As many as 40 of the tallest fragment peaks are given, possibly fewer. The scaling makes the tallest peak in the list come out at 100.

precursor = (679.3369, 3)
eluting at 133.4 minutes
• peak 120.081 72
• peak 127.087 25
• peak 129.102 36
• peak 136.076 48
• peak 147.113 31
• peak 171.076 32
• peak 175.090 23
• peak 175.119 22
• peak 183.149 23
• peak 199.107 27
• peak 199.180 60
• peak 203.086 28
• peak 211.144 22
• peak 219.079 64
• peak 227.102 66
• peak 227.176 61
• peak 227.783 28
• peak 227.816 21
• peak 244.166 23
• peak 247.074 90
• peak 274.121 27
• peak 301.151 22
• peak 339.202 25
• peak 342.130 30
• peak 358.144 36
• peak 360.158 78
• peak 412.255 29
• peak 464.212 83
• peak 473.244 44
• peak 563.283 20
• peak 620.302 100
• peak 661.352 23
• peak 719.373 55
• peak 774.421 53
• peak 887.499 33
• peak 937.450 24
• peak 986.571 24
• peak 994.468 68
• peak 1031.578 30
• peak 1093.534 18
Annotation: 620.302: y6+, 247.074: b2+, 464.212: y4+, 360.158: b3+, 994.468: y10+, 227.102: PE internal, 219.079: a2+, 227.176: II internal, 199.180: II-CO internal, 719.373: y7+, 136.076: imm Y, 473.244: b4+, 129.102: y1-H2O+, 358.144: PEM internal, 147.113: y1+, 199.107: PE-CO internal, 937.450: y9+, 183.149: LP-CO internal, 301.151: y3+, 211.144: LP internal, 563.283: y5+, 1093.534: y11+
Proposed peptides: {"DMIILPEMVGSMVGVYN[Ammonia-loss]GK": "more likely than not, 75%", "anything else": "less likely, 25%"}

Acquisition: Sample organism: Mus musculus. Digestion enzyme: trypsin. The peptide ions were fragmented by HCD; the mass spectrometer was Orbitrap Exploris 480.